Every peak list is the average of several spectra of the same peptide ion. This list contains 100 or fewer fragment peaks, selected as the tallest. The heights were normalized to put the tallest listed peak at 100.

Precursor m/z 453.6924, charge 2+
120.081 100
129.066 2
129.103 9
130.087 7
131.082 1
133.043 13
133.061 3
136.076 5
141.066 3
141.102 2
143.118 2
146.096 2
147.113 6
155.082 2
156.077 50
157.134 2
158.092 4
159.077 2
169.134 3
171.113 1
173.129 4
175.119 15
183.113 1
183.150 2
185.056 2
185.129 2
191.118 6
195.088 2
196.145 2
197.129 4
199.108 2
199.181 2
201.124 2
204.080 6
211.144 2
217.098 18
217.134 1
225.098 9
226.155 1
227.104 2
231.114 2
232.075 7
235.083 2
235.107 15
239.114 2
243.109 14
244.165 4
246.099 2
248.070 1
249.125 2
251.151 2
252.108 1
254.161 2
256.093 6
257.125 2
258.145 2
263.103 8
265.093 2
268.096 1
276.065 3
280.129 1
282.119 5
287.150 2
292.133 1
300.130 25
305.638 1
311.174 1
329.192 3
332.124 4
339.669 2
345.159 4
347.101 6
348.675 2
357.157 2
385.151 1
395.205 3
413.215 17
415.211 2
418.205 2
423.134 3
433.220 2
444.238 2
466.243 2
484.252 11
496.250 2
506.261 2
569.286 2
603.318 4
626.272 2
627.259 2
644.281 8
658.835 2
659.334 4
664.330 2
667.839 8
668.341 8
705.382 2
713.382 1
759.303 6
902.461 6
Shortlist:
1. FDC[Carbamidomethyl]ALGSH | high
Mods: carbamidomethylation on C3
Theoretical neutral mass: 905.3702 Da
Share of listed intensity explained: 59%
Source protein: Putative acyl-CoA dehydrogenase AidB (aidB, P33224)
Organism: Escherichia coli
Order taken from the database: none
Fragment matches: 120.08 -> immonium F, 156.08 -> y1, 300.13 -> y3, 413.22 -> y4, 235.11 -> a2, 243.11 -> y2, 133.04 -> immonium C(cam), 484.25 -> y5, 225.10 -> y2-H2O, 644.28 -> y6, 263.10 -> b2, 232.08 -> C[Carbamidomethyl]A internal, 204.08 -> C[Carbamidomethyl]A-CO internal, 347.10 -> DC[Carbamidomethyl]A internal, 759.30 -> y7, 282.12 -> y3-H2O, 345.16 -> C[Carbamidomethyl]AL internal, 423.13 -> b3, 395.21 -> y4-H2O, 276.07 -> DC[Carbamidomethyl] internal, 466.24 -> y5-H2O, 157.13 -> AL-CO internal, 185.13 -> AL internal, 626.27 -> y6-H2O, 143.12 -> LG-CO internal, 258.15 -> LGS internal, 171.11 -> LG internal, 248.07 -> DC[Carbamidomethyl]-CO internal

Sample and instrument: Organism of origin: Escherichia coli. MS2 fragmentation method: HCD.